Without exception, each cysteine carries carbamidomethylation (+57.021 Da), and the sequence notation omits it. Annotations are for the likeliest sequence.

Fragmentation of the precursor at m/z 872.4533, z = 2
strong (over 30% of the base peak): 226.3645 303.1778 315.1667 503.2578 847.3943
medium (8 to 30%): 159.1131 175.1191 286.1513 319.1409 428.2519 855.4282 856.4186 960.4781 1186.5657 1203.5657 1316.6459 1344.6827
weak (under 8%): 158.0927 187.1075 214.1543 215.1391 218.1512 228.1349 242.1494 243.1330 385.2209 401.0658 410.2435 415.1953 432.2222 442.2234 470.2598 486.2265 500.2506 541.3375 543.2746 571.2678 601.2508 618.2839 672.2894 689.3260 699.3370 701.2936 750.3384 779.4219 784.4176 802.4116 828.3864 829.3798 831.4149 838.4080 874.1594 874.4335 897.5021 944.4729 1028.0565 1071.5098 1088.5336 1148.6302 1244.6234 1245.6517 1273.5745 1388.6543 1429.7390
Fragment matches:
  385.2209 y3 +THK
  500.2506 y4 +D
  750.3384 y6 +SY
  847.3943 y7 +P
  960.4781 y8 +I
  1088.5336 y9 +Q
  1203.5657 y10 +D
  1316.6459 y11 +L
  1429.7390 y12 +L
  187.1075 b2 +SV
  315.1667 b3 +Q
  428.2519 b4 +L
  541.3375 b5 +L
  784.4176 b7 +DQ
  897.5021 b8 +I
  829.3798 y7-H2O
  415.1953 y7-H2O++
  1071.5098 y9-NH3
  410.2435 b4-H2O
  159.1131 a2
  470.2598 internal QLLD
  701.2936 internal PSYDTH
Suggested sequence: SVQLLDQIPSYDTHK
Confidence: firm, 99%
PTMs: none; Calculated monoisotopic mass: 1742.8839 Da; Share of listed intensity explained: 36%; Cleavages seen: 10 of 14; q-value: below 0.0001; Protein: Tuberin (TSC2, P49815)

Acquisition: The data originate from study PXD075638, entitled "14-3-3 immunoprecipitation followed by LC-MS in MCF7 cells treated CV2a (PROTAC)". Taxonomy: Homo sapiens. Digestion enzyme: trypsin. Which instrument and fragmentation? Orbitrap Exploris 480 and HCD.